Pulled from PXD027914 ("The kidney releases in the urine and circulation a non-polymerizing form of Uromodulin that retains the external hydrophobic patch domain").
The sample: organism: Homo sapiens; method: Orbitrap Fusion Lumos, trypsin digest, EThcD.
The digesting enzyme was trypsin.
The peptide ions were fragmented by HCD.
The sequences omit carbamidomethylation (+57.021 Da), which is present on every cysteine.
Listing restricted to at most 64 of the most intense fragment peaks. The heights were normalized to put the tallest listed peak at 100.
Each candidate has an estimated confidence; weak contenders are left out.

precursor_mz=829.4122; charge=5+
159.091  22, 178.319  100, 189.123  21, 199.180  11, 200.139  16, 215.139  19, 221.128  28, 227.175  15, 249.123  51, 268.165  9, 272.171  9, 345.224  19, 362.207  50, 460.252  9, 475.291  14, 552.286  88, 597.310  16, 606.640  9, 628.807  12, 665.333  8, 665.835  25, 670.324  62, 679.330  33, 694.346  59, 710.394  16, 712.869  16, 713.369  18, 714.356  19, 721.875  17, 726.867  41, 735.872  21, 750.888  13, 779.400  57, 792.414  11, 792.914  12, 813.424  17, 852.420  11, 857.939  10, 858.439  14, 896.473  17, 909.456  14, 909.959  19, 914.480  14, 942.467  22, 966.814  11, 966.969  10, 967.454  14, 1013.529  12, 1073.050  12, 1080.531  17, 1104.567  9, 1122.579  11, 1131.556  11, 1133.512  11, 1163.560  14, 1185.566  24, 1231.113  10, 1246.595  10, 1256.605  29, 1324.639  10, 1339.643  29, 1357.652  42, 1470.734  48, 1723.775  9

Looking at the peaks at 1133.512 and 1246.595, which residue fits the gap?
The interval measures 113.083 and matches leucine or isoleucine (L/I), residue mass 113.084.

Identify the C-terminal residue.
Arginine, i.e. R.

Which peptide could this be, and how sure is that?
{"TFLLQDDDGQIIDAHSISAGLDYPGIGPEHAWLHDIGR": 0.99}

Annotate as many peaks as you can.
imm W (159.091), LL-28 internal (199.180), a2 (221.128), LL internal (227.175), b2 (249.123), PGI internal (268.165), y3 (345.224), b3 (362.207), y4 (460.252), b4 (475.291), y15(3+) (552.286), y5 (597.310), y16(3+) (606.640), y11(2+) (665.835), y12(2+) (694.346), y6 (710.394), y13(2+) (750.888), y14(2+) (779.400), y7 (896.473), y16(2+) (909.456), y16(2+) M+1 (909.959), y17(2+) (966.969), y9 (1104.567), b10 (1133.512), b22(2+) (1163.560), y23(2+) (1231.113), b11 (1246.595)

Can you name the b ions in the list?
b2, b3, b4, b10, b11 and b22.